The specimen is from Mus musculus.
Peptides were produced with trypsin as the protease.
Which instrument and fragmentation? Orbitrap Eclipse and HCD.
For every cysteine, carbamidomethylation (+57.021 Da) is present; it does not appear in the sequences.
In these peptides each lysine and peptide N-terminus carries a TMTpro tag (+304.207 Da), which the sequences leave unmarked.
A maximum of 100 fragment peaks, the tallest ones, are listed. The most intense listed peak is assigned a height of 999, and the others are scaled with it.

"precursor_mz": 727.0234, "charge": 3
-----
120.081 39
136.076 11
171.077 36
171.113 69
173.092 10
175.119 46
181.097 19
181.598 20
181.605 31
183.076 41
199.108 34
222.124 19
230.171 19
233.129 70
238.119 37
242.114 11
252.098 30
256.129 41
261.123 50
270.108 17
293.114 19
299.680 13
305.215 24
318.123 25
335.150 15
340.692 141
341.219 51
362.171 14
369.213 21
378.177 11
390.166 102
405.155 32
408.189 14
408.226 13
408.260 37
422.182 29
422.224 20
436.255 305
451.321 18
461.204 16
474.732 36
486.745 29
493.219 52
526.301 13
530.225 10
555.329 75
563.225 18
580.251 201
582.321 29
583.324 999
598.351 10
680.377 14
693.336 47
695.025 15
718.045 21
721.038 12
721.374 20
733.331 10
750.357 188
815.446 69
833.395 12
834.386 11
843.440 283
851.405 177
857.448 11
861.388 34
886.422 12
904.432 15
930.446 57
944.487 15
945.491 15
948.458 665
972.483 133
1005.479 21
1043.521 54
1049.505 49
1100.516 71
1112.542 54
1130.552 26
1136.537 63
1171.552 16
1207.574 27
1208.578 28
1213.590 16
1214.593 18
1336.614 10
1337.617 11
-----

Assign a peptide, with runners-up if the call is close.
MFPYEASTPTGISASCR - confident, 99%

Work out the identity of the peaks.
120.081 imm. F, 136.076 imm. Y, 171.113 GI internal, 175.119 y1, 181.097 TP-H2O internal, 199.108 TP internal, 233.129 PY-CO internal, 238.119 PTG-H2O internal, 256.129 PTG internal, 261.123 PY internal, 293.114 YE internal, 305.215 intact tag, 318.123 y2-NH3, 335.150 y2, 369.213 PTGI internal, 390.166 PYE internal, 405.155 y3-NH3, 408.260 a1, 422.182 y3, 436.255 b1, 461.204 PYEA internal, 474.732 y9++, 493.219 y4, 555.329 a2, 563.225 y5-NH3, 580.251 y5, 583.324 b2, 680.377 b3, 693.336 y6, 733.331 y7-NH3, 750.357 y7, 815.446 a4, 833.395 y8-H2O, 834.386 y8-NH3, 843.440 b4, 851.405 y8, 930.446 y9-H2O, 944.487 a5, 945.491 a5 13C, 948.458 y9, 972.483 b5, 1043.521 b6, 1049.505 y10, 1112.542 b7-H2O, 1130.552 b7, 1136.537 y11, 1207.574 y12, 1208.578 y12 13C, 1213.590 b8-H2O, 1214.593 b8-H2O 13C, 1336.614 y13, 1337.617 y13 13C

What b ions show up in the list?
b1, b2, b3, b4, b5, b6 and b7.

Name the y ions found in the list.
y1, y2, y3, y4, y5, y6, y7, y8, y9, y10, y11, y12 and y13.

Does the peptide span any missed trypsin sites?
Missed cleavages: none.